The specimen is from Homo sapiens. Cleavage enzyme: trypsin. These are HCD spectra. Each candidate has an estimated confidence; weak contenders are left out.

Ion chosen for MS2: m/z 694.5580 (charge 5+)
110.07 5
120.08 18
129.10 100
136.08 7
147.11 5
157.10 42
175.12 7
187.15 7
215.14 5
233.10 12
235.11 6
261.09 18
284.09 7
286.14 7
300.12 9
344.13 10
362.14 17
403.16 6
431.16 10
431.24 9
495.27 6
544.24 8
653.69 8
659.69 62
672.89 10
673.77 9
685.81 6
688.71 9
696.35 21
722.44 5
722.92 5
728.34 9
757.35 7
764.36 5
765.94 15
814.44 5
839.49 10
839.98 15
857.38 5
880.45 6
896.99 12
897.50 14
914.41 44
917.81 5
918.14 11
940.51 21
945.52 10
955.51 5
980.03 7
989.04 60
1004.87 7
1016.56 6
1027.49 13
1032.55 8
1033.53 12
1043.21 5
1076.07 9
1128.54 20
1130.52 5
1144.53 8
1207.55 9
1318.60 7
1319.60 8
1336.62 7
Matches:
1) GVEGDFLIRDSESSPSDFSVSLKASGKNKHFK [99%]
Monoisotopic mass: 3467.7321 Da
Matched intensity: 55%
Cleavages seen: 17 of 31
Source protein: Cytoplasmic protein NCK2 (NCK2, O43639)
Organism: Homo sapiens
Observed mass: 3467.754 Da
Assignments:
147.11 → y1
431.24 → y3
945.52 → y8
1016.56 → y9
672.89 → y12++
722.44 → y13++
765.94 → y14++
839.49 → y15++
896.99 → y16++
940.51 → y17++
989.04 → y18++
659.69 → y18+++
1032.55 → y19++
688.71 → y19+++
1076.07 → y20++
917.81 → y25+++
955.51 → y26+++
157.10 → b2
286.14 → b3
980.03 → y18-H2O++
129.10 → a2
235.11 → int(FS)
300.12 → int(PSD)
110.07 → imm(H)
120.08 → imm(F)
839.98 → y15++ isotope
Probably co-isolated: METLGENEYFR (2+, m/z 694.81): y1 175.12, b2 261.09, b3 362.14, y5 728.34, y6 857.38, y7 914.41, y8 1027.49, y9 1128.54